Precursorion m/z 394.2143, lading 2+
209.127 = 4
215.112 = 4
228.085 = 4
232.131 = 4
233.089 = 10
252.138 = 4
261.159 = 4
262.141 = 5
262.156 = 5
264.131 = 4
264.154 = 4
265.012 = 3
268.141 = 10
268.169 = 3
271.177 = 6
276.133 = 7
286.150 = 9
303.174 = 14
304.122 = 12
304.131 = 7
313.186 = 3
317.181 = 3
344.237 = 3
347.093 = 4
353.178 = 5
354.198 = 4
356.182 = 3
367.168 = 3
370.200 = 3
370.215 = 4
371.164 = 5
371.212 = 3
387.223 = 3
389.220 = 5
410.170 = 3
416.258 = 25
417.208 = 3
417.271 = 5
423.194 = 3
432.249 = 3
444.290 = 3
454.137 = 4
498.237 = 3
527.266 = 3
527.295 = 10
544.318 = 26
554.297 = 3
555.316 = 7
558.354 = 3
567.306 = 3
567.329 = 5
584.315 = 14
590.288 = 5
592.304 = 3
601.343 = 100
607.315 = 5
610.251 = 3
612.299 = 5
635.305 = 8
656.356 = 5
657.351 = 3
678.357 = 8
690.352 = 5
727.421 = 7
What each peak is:
* 303.174 = y3
* 416.258 = y4
* 544.318 = y5
* 601.343 = y6
* 215.112 = y2-NH3
* 286.150 = y3-NH3
* 527.295 = y5-NH3
* 264.154 = y5-NH3++
* 584.315 = y6-NH3
* 313.186 = int. QLA
Best match: WGQLAGR
Confidence: 0.98
Could also be: none found
PTMs: none
Molecular formula: C35H54N12O9
Calculated monoisotopic mass: 786.4137 Da
Precursor mass error: +0.5 ppm
Matched intensity: 47%
Bonds covered: 4 of 6
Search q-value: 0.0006
Organism: Caulobacter vibrioides
Observed mass: 786.414 Da
Stretches of unproven order: A5-R7

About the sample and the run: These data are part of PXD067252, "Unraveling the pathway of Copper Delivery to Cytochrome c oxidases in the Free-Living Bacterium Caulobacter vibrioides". Material from Caulobacter vibrioides NA1000 was analysed. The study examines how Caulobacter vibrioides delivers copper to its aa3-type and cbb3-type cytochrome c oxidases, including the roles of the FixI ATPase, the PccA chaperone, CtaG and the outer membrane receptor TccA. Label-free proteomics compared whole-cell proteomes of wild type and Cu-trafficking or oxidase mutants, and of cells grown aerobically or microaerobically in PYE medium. Sample conditions: strain: NA1000; material: whole cells. The enzyme used for digestion was trypsin. Which instrument? timsTOF Pro.